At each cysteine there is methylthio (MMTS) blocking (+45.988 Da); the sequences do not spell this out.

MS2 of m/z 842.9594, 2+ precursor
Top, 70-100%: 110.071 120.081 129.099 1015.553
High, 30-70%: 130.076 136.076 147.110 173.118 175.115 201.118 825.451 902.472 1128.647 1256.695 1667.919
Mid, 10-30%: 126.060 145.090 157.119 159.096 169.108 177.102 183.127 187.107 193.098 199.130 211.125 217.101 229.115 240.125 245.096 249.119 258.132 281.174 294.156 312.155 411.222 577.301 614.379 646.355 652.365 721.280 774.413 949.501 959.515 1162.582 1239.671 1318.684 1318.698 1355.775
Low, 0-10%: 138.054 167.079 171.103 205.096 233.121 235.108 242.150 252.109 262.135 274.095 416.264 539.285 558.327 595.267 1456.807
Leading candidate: EVTVQILQQTEQLR
Posterior probability: 99%
Elemental formula: C72H125N21O25 | Calculated mass: 1683.9155 Da | Precursor error: -6.7 ppm | Backbone bonds with an ion: 9 of 13 | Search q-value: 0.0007 | Protein match: Apolipoprotein A-I (EOD39_20374, A0A444UVN0) | Residues: 113-126 | Stretches of unproven order: E1-V2, T10-E11, Q12-R14
Interpreted peaks:
229.12 → b(2)
312.16 → b(3)-H2O
411.22 → b(4)-H2O
416.26 → y(3)
539.29 → b(5)-H2O
646.36 → y(5)
652.37 → b(6)-H2O
774.41 → y(6)
902.47 → y(7)
1015.55 → y(8)
1128.65 → y(9)
1239.67 → y(10)-NH3
1256.70 → y(10)
1355.78 → y(11)
1456.81 → y(12)

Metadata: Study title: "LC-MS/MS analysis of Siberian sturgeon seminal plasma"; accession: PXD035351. The sample originates from Acipenser baerii. Sample details: material: seminal plasma; treatment: LH-RH injection. Proteolysis was carried out with trypsin. MS instrument: Orbitrap Exploris 480.